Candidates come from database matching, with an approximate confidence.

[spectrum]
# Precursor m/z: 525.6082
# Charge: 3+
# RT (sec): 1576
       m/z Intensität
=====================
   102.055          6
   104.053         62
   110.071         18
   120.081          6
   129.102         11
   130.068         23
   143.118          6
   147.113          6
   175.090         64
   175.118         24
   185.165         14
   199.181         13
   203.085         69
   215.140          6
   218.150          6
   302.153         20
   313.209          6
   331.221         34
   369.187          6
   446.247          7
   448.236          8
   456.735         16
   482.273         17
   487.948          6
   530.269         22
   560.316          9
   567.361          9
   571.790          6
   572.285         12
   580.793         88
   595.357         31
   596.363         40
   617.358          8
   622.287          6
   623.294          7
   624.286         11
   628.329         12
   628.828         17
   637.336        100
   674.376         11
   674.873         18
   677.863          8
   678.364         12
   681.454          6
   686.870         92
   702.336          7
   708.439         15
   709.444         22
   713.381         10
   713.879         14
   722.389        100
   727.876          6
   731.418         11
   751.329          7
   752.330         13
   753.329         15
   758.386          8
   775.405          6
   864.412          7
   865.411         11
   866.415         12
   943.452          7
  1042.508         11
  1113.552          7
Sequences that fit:
#1 MAVITFHSLEDRR: very strong, 99%
Formula: C68H111N21O20S; Precursor error: -0.5 ppm; Explained intensity: 68%; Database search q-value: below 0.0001; Species: Akkermansia muciniphila; Order taken from the database: S8-E10
Assignments: imm E (102.055) | imm M (104.053) | imm H (110.071) | imm F (120.081) | a2 (175.090) | y1 (175.118) | b2 (203.085) | int(IT) (215.140) | b3 (302.153) | y2-H2O (313.209) | y2 (331.221) | y3 (446.247) | y7^2 (456.735) | y8^2 (530.269) | y9-H2O^2 (571.790) | y9-NH3^2 (572.285) | y9^2 (580.793) | y10-H2O^2 (628.329) | y10-NH3^2 (628.828) | y10^2 (637.336) | y11-H2O^2 (677.863) | y11-H2O^2+i (678.364) | y11^2 (686.870) | y12-H2O^2 (713.381) | y12-NH3^2 (713.879) | y12^2 (722.389) | y6-NH3 (758.386) | y6 (775.405) | y8-NH3 (1042.508)

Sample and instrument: Species of origin: Akkermansia muciniphila ATCC BAA-835. Experimental condition: strain: MucT (ATCC BAA-835); material: cells; medium: basal medium; treatment: vehicle control; time: 12 h. Proteins were cut into peptides with trypsin. The fragmentation method was HCD, and the measurements were made on Orbitrap Exploris 480.